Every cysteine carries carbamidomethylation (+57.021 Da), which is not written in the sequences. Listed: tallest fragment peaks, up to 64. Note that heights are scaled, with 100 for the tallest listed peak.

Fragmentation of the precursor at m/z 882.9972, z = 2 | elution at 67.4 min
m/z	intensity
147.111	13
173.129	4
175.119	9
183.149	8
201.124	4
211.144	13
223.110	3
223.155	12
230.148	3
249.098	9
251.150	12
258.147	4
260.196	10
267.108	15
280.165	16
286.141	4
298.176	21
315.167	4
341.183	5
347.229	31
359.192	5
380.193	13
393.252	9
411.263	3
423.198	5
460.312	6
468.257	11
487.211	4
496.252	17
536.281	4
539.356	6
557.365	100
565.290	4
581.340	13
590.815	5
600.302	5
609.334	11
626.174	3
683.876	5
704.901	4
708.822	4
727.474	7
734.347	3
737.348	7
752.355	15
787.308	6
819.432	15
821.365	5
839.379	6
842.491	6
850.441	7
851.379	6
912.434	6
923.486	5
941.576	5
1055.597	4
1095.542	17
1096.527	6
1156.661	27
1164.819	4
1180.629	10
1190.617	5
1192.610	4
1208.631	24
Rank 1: TKEHITNVDGIPLSLK
Posterior probability: 99%
Alternatives: none
Calculated mass: 1763.9781 Da
Error: +1.0 ppm
From protein: Uncharacterized protein (g.10496, A0A1B6FNT3)
Protein positions: 519-534
Neutral mass: 1763.980 Da
Order not shown by the fragments: T1-K2
What each peak is:
mz,ion
557.365,y5
347.229,y3
1156.661,y11
1208.631,b11
298.176,int(PLS)
496.252,b4
1095.542,b10
280.165,int(PLS-H2O)
267.108,int(EH)
380.193,int(EHI)
211.144,int(IP)
581.340,a5
147.111,y1
223.155,int(HI-CO)
251.150,int(HI)
468.257,a4
609.334,b5
1180.629,a11
260.196,y2
249.098,int(EH-H2O)
183.149,int(IP-CO)
727.474,y7
842.491,y8
460.312,y4
539.356,y5-H2O
341.183,b3-H2O
359.192,b3
923.486,b8
941.576,y9
1190.617,b11-H2O
1055.597,y10
258.147,int(KE)
201.124,int(LS)
315.167,int(TNV)
173.129,int(LS-CO)
286.141,int(DGI)
230.148,b2

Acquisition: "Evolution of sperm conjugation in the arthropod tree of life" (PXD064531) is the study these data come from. Recorded for this sample: organism: Cuerna striata; material: spermatostyles (pooled from several males); extract: SDS-PAGE gel slice, in-gel tryptic digest; fraction: gel slice 2. Digested with trypsin. Acquisition was done on Orbitrap Fusion Lumos.